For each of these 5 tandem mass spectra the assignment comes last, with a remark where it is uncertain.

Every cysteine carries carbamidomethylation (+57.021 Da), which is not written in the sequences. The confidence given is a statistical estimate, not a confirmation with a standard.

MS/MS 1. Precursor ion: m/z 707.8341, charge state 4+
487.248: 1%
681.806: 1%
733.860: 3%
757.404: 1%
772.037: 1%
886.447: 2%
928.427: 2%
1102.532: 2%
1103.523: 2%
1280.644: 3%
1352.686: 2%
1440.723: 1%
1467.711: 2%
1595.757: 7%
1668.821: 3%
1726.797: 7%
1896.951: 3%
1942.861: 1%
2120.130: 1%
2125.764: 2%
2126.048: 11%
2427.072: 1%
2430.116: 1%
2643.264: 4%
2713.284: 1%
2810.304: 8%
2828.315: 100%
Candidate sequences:
1. DAKDK(hib)LESEMEDAYHEHQANLLR, 20%
2. DAK(hib)DKLESEMEDAYHEHQANLLR, 20%
Positional isomers that this scan does not fully resolve.
Assigned peaks, assuming the first:
| m/z | ion |
|---|---|
| 1280.64 | y10 |
| 733.86 | y12^2 |
| 1595.76 | y13 |
| 1726.80 | y14 |
| 928.43 | y15^2 |
| 1942.86 | y16 |
| 2713.28 | y22 |
| 757.40 | b6 |
| 886.45 | b7 |
| 487.25 | b8^2 |
| 1102.53 | b9 |
| 681.81 | b11^2 |
| 2828.32 | prec |

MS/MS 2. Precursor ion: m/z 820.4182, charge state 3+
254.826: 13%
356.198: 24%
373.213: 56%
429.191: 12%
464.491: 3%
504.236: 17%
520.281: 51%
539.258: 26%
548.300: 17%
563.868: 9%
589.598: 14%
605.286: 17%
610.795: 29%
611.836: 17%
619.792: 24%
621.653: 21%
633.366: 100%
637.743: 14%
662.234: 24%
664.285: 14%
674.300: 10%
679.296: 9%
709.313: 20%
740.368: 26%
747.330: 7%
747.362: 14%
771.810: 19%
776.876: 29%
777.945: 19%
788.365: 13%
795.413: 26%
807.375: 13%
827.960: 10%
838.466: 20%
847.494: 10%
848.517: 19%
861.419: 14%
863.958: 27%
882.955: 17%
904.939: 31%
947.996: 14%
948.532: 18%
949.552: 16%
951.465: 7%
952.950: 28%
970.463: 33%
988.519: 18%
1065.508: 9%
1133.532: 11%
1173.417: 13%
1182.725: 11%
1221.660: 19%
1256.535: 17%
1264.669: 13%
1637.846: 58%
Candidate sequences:
1. AAFGLSEAGFNTACLTK(hib)LFPTR as its M+1 isotope, 25%
2. AAFGLSEAGFN(deam)TACLTK(hib)LFPTR, 15%
Either deamidation, or the instrument picked a heavier isotope.
Assigned peaks, assuming the first:
| m/z | ion |
|---|---|
| 373.21 | y3 |
| 520.28 | y4 |
| 633.37 | y5 |
| 847.49 | y6 |
| 948.53 | y7 |
| 1221.66 | y9 |
| 747.36 | b8 |
| 951.47 | b10 |
| 1065.51 | b11 |
| 356.20 | y3-NH3 |
| 1637.85 | y13-NH3 |
| 882.96 | y15-H2O^2 |
| 904.94 | b17-NH3^2 |
| 1133.53 | b21-H2O^2 |

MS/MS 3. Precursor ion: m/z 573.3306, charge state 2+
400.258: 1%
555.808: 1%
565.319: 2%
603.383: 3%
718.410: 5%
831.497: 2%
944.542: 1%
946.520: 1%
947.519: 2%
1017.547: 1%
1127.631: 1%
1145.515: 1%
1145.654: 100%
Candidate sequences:
1. KADIDLTK(hib)R, 40%
Assigned peaks:
| m/z | ion |
|---|---|
| 603.38 | y4 |
| 718.41 | y5 |
| 831.50 | y6 |
| 946.52 | y7 |
| 1145.65 | prec |

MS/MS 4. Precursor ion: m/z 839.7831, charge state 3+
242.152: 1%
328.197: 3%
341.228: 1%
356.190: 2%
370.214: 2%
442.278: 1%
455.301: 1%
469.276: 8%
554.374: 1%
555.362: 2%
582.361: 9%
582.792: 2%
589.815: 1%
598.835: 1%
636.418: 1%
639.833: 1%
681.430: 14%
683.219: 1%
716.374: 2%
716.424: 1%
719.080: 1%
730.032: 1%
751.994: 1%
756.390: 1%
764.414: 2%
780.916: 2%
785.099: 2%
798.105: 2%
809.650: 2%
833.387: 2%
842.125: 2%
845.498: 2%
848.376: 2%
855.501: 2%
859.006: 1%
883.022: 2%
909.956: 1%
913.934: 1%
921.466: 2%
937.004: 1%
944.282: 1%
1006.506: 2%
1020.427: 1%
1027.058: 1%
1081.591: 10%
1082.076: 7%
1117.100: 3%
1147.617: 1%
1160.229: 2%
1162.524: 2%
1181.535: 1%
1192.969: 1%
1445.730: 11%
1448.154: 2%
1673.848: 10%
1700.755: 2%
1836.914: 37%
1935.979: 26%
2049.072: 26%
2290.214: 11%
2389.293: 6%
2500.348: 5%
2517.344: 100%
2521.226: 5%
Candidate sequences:
1. GAVGALLVYDIAK(hib)HLTYENVER, 35%
Assigned peaks:
| m/z | ion |
|---|---|
| 1445.73 | y11 |
| 1673.85 | y13 |
| 1836.91 | y14 |
| 1935.98 | y15 |
| 2049.07 | y16 |
| 1081.59 | y17^2 |
| 1117.10 | y18^2 |
| 2290.21 | y19 |
| 2389.29 | y20 |
| 356.19 | b5 |
| 469.28 | b6 |
| 582.36 | b7 |
| 681.43 | b8 |
| 909.96 | y14-H2O^2 |
| 328.20 | a5 |
| 2517.34 | prec |
| 242.15 | internal GAL |

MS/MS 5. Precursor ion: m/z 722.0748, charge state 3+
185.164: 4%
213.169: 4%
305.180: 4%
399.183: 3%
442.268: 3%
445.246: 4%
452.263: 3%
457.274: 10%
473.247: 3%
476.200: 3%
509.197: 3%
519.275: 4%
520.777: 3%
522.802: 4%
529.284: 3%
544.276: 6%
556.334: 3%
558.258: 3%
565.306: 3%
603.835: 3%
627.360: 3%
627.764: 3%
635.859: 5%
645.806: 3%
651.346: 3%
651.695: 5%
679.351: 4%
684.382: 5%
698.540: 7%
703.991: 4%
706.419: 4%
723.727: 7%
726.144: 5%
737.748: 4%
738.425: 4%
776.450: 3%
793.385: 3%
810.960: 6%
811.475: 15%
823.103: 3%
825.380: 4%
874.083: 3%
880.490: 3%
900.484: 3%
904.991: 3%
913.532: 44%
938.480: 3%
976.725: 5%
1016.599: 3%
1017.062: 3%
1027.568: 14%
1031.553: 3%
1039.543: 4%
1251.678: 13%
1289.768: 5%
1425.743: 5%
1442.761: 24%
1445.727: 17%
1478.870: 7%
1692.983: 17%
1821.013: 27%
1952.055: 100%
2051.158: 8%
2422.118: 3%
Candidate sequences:
1. IVMEAAAK(hib)HLTPVTLELGGK, 40%
Assigned peaks:
| m/z | ion |
|---|---|
| 913.53 | y9 |
| 457.27 | y9^2 |
| 1478.87 | y13 |
| 810.96 | y15^2 |
| 1821.01 | y17 |
| 1952.06 | y18 |
| 2051.16 | y19 |
| 684.38 | y19^3 |
| 473.25 | b4 |
| 544.28 | b5 |
| 900.48 | b8 |
| 519.28 | b9^2 |
| 1251.68 | b11 |
| 1017.06 | y19-H2O^2 |
| 185.16 | a2 |
| 445.25 | a4 |

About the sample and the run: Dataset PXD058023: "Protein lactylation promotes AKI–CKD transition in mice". Derived from Mus musculus. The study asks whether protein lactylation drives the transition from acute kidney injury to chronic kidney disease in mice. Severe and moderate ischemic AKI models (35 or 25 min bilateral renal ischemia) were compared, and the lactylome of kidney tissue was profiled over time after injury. The peptides result from digestion with trypsin. Measurements were performed with timsTOF Pro as the instrument. The software merged each recognised isotope cluster into one peak at charge 1.